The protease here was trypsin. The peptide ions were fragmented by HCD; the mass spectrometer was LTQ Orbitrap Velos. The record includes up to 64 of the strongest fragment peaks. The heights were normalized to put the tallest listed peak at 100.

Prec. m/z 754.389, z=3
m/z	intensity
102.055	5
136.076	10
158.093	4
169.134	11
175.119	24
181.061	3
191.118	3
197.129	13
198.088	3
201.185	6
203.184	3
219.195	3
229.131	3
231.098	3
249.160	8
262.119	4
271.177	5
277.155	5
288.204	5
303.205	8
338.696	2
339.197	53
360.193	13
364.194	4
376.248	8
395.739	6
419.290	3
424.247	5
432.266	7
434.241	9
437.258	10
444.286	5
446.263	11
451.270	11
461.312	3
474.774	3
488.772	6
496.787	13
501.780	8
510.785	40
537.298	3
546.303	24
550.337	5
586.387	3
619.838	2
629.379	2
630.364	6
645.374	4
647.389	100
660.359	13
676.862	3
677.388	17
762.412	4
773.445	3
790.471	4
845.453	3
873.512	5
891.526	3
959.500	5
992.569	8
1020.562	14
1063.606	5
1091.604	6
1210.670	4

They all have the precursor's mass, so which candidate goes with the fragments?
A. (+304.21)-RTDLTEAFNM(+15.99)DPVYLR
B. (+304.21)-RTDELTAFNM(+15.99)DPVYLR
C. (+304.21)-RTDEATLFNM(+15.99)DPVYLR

Answer: A ((+304.21)-RTDLTEAFNM(+15.99)DPVYLR). b and y ions matched in the spectrum: 19 for A, 15 for B and 13 for C.

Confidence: near certain
Interpreted peaks:
647.39 y5
339.20 b3++
510.79 b6++
175.12 y1
546.30 b7++
677.39 b3
1020.56 b6
197.13 internal-PV
660.36 b3-NH3
360.19 internal-PVY
169.13 internal-PV-CO
446.26 b5++
451.27 y3
136.08 immonium Y
437.26 b5-H2O++
434.24 y3-NH3
501.78 b6-H2O++
992.57 a6
249.16 internal-YL-CO
1091.60 b7
630.36 y5-NH3
395.74 b4++
288.20 y2
550.34 y4
271.18 y2-NH3
959.50 y8-CH4SO
102.06 immonium E
1063.61 a7
873.51 b5-H2O
277.16 internal-YL
790.47 b4
158.09 y1-NH3
762.41 y6
262.12 internal-FN
461.31 b1
891.53 b5
773.45 b4-NH3
676.86 b9++
845.45 y7-CH4SO
537.30 b7-H2O++
231.10 internal-TE
619.84 b8++